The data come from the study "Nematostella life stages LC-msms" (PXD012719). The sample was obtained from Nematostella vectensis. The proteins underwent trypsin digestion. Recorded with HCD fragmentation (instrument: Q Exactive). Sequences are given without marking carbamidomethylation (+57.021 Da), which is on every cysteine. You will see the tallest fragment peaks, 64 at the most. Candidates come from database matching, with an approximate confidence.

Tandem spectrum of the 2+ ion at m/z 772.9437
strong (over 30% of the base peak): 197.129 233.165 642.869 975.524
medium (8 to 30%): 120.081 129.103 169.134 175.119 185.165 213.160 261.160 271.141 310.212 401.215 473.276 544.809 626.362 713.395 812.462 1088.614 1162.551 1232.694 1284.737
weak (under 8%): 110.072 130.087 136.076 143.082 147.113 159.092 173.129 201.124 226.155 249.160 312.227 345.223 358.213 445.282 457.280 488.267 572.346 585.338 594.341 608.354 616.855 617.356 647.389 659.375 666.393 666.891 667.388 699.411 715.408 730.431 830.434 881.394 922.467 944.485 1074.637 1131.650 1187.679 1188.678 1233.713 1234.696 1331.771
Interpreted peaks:
mz,ion
175.119,y1
401.215,y3
626.362,y5
713.395,y6
812.462,y7
975.524,y8
488.267,y8++
1088.614,y9
544.809,y9++
1187.679,y10
594.341,y10++
1284.737,y11
642.869,y11++
699.411,y12++
261.160,b2
358.213,b3
457.280,b4
608.354,y5-H2O
585.338,y10-H2O++
233.165,a2
169.134,int PV-CO
185.165,int VL-CO
197.129,int PV
213.160,int VL
226.155,int PK
310.212,int IPV
473.276,int PVLY
572.346,int PVLYV
659.375,int PVLYVS
120.081,F immonium
136.076,Y immonium
Best candidate: FIPVLYVSPKPER
Assignment confidence: almost certain, 99%
Modified residues: none
Formula: C75H117N17O18
Calculated mass: 1543.8762 Da
Precursor error: -2.2 ppm
Backbone bonds with an ion: 10 of 12
Organism: Nematostella vectensis
Neutral mass: 1543.873 Da
Order not shown by the fragments: P9-K10, P11-E12